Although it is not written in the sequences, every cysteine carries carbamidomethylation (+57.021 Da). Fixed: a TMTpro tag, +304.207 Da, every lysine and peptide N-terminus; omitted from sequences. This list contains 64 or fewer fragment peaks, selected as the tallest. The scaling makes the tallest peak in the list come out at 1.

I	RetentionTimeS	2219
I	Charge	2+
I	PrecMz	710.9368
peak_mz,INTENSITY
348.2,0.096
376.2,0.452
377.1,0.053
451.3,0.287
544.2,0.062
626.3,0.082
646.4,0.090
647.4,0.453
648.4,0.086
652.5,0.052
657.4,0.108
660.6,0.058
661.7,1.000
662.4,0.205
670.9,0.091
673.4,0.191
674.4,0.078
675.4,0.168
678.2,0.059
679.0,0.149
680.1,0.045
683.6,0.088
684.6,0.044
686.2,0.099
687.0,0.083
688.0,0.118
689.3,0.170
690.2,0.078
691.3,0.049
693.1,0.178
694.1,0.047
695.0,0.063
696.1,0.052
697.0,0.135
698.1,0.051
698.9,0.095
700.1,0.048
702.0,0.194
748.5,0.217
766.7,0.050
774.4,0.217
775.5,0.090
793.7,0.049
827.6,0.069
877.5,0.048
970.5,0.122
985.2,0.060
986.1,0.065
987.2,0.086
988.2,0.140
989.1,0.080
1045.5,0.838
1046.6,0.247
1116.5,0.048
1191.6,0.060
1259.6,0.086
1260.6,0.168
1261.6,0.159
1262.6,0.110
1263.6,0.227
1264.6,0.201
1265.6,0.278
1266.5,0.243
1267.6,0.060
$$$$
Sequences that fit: {"APAETPVK": "95%"}
Modifications: only the fixed ones | Monoisotopic mass: 1419.8583 Da | Intensity explained: 39% | Backbone bonds with an ion: 5 of 7 | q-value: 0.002 | Species: Homo sapiens | Measured neutral mass: 1419.859 Da | Residues whose order the peaks leave open: P2-A3, P6-V7
Identified fragments: 348.2 a1; 376.2 b1; 377.1 b1 isotope; 451.3 y1; 544.2 b3; 647.4 y3; 648.4 y3 isotope; 673.4 b4; 674.4 b4 isotope; 702.0 precursor-H2O++; 748.5 y4; 774.4 b5; 775.5 b5 isotope; 877.5 y5; 970.5 b7; 1045.5 y7; 1046.6 y7 isotope

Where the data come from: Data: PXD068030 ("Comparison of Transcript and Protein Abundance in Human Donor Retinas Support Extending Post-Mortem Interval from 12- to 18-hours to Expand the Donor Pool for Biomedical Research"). Species: Homo sapiens. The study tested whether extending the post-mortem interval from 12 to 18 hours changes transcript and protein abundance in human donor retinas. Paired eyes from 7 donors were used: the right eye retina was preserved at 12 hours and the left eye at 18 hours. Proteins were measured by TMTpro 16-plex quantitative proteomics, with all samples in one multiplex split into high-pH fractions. The sample: material: retina (macular punch inferior to fovea); mixed in multiplex: post-mortem interval 12 h and 18 h, 7 donors; fraction: high pH fraction 23% acetonitrile. Digested with trypsin. Setup: Orbitrap Eclipse, CID. Low-resolution MS/MS; allow 0.5 m/z on fragment masses.